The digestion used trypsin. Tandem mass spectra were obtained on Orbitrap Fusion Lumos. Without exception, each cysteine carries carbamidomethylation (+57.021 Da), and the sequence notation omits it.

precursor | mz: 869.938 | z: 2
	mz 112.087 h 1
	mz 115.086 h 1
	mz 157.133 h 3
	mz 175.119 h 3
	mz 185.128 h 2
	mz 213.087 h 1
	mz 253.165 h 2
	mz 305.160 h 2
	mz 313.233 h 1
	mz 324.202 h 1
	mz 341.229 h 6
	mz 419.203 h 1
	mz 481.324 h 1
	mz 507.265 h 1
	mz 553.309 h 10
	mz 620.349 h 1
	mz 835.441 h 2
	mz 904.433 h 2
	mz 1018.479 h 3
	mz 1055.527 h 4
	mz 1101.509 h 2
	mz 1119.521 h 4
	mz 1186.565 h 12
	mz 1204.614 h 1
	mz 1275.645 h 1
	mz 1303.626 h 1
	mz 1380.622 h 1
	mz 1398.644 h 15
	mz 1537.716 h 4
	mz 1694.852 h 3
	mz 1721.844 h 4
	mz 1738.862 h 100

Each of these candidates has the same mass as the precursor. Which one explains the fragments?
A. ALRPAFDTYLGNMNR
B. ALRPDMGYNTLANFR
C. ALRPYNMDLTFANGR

B = ALRPDMGYNTLANFR. The counts of b and y ions that match are 4 for A, 13 for B and 4 for C.

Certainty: 0.99
Annotated peaks: 112.087: immonium R-NH3, 157.133: a2, 175.119: y1, 185.128: b2, 213.087: internal PD, 305.160: y2-NH3, 313.233: a3, 324.202: b3-NH3, 341.229: b3, 419.203: y3-NH3, 507.265: y4, 553.309: b5, 620.349: y5, 835.441: y7, 904.433: b8, 1018.479: b9, 1055.527: y9, 1101.509: b10-H2O, 1119.521: b10, 1186.565: y10, 1380.622: y12-H2O, 1398.644: y12, 1537.716: y13-NH3, 1738.862: p